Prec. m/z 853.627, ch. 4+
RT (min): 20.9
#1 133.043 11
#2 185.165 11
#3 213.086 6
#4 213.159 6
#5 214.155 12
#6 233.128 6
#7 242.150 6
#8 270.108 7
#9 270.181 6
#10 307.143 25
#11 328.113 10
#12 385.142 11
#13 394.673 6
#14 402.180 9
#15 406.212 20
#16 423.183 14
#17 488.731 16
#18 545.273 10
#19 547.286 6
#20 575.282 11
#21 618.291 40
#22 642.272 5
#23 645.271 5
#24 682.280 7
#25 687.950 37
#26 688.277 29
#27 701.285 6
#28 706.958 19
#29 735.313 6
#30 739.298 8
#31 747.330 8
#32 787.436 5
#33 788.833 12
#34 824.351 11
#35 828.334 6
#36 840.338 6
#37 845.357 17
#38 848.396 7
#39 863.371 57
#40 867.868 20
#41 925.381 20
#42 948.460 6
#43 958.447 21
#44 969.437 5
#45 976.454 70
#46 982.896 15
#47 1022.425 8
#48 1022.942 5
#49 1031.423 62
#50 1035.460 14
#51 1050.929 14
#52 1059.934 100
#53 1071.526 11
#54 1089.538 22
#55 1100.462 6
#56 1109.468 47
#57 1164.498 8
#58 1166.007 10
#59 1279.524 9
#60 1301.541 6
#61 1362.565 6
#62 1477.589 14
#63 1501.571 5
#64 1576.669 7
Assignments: none
Rank 1: not identified
Observed mass: 3410.479 Da

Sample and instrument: Origin (species): Homo sapiens. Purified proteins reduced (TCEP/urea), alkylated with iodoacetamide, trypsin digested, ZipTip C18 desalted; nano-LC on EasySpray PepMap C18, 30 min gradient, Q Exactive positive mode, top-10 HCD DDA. The sample: strain: HEK293T; material: recombinant protein purified from conditioned medium; genotype: POGLUT2 and POGLUT3 double knockout; protein: FBN1 C-terminal fragment. Digestion protease: trypsin. Spectra were acquired by HCD fragmentation; the instrument was Q Exactive.